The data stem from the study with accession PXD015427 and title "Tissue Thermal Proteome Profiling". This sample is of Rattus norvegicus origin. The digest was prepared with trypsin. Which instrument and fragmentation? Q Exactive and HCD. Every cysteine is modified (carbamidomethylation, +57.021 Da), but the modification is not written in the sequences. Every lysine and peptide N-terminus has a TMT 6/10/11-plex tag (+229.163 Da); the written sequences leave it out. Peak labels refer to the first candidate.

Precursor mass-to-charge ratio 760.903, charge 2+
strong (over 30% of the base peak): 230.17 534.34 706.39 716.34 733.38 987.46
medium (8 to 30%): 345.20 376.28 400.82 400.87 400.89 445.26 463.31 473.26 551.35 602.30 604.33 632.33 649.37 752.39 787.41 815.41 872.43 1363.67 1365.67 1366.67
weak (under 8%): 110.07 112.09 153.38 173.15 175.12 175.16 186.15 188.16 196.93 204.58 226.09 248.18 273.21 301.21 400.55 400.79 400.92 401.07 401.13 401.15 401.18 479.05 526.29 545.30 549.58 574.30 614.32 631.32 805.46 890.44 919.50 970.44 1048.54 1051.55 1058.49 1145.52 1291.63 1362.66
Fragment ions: 534.34 = y3, 230.17 = tag ion, 987.46 = b7, 716.34 = b4, 706.39 = y5, 345.20 = b1, 815.41 = b5, 376.28 = y1, 602.30 = b3, 752.39 = p-17^2+, 473.26 = b2, 872.43 = b6, 649.37 = y4, 463.31 = y2, 787.41 = a5, 445.26 = a2, 919.50 = y7, 574.30 = a3, 1048.54 = y8, 1058.49 = b8, 1145.52 = b9, 970.44 = b7-17, 805.46 = y6
Possible peptides:
1. DQENVGN[Deamidated]ASK - 0.99
Mods: deamidation on N7
Formula: C57[13C]8H107N15[15N]2O24
Explained intensity: 64%
Protein match: Intersectin 2 (Itsn2, A0A8I6A8K6)
Protein's organism: Rattus norvegicus